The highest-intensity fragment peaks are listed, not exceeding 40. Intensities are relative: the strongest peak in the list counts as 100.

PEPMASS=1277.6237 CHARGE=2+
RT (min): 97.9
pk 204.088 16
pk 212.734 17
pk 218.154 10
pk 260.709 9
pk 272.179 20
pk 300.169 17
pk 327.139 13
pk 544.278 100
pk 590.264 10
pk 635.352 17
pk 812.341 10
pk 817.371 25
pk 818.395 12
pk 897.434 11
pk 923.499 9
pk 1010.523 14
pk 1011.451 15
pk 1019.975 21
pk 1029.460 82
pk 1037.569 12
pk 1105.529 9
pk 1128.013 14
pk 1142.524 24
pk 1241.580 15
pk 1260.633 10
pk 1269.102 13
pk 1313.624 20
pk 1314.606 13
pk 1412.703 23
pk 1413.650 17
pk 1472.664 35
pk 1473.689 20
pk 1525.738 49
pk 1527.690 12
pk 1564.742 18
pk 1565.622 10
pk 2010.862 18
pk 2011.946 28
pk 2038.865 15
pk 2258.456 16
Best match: WLSEPMFVDAHVIPDGTDPNDAK - high
Molecular formula: C114H168N28O37S
Mass error: +18.9 ppm
Intensity explained: 57%
Cleavages seen: 9 of 22
From protein: Semaphorin-3C (SEMA3C, Q99985)
Species: Homo sapiens
Interpreted peaks: 218.154: y2; 544.278: y5; 817.371: y8; 1029.460: y10; 1142.524: y11; 1241.580: y12; 1564.742: y15; 1019.975: y19 2+; 1128.013: y21 2+; 300.169: b2; 1313.624: b11; 1525.738: b13; 1011.451: y10-H2O; 897.434: y17-NH3 2+; 272.179: a2; 1269.102: precursor-NH3 2+; 590.264: PMFVD internal

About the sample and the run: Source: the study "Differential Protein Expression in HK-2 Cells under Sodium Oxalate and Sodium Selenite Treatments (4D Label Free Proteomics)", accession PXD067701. Sample origin: Homo sapiens. Sample details: strain: HK-2; material: cells; treatment: sodium oxalate. The digest was prepared with trypsin. Peptides were fragmented with HCD and the spectra were recorded on Q Exactive.